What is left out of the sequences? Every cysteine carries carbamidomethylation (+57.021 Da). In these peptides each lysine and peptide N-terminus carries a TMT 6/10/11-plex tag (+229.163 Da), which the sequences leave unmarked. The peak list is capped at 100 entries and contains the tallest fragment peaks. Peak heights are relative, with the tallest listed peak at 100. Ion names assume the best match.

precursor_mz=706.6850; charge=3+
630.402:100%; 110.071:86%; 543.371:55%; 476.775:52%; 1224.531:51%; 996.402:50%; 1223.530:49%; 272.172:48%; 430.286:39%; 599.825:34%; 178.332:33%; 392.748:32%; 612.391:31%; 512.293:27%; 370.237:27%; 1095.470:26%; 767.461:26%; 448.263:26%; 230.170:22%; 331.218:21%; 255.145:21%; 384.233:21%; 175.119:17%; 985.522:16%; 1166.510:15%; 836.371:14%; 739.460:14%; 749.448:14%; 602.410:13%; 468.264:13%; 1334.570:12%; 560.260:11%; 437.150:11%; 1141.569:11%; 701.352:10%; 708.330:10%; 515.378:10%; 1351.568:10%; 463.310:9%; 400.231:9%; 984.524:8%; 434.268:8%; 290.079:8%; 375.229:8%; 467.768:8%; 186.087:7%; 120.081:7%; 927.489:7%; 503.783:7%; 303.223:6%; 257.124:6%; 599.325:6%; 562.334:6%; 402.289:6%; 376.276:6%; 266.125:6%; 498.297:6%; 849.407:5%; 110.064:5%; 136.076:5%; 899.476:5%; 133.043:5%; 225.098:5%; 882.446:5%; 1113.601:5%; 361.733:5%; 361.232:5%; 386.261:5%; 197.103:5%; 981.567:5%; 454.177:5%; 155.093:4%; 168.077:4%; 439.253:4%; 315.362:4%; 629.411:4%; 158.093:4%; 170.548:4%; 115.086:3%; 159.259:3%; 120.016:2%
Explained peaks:
ion	m/z
y1	175.119
y2	272.172
y3	400.231
y4	560.260
y6	836.371
y7	996.402
y8	1095.470
y9	1166.510
y10	1223.530
b1	331.218
b2	430.286
b3	543.371
b4	630.402
b5	767.461
b5²⁺	384.233
b6²⁺	448.263
b7²⁺	476.775
b8²⁺	512.293
y1-NH3	158.093
y2-NH3	255.145
y11-NH3	1334.570
b4-H2O	612.391
b5-H2O	749.448
b5-H2O²⁺	375.229
b7-H2O²⁺	467.768
b7-NH3²⁺	468.264
b8-NH3²⁺	503.783
a1	303.223
a2	402.289
a3	515.378
a4	602.410
internal-QG	186.087
internal-SH-CO	197.103
internal-SH	225.098
internal-QGA	257.124
internal-HQ	266.125
internal-CE	290.079
internal-CEF	437.150
H immonium	110.071
F immonium	120.081
C(cam) immonium	133.043
intact tag	230.170
y10 M+1	1224.531
Best candidate: TVLSHQGAVCEFCQPR 0.99
Molecular formula: C87[13C]4H145N26[15N]O27S2; Monoisotopic mass: 2117.0349 Da; Error: -0.8 ppm; Matched intensity: 74%; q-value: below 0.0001; Precursor neutral mass: 2117.033 Da

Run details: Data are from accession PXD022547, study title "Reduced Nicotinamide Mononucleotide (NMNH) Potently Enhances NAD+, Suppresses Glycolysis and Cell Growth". Derived from Homo sapiens. The sample: material: cultured cells. Protein digestion was performed with trypsin. Instrument: Orbitrap Fusion Lumos (fragmentation by HCD).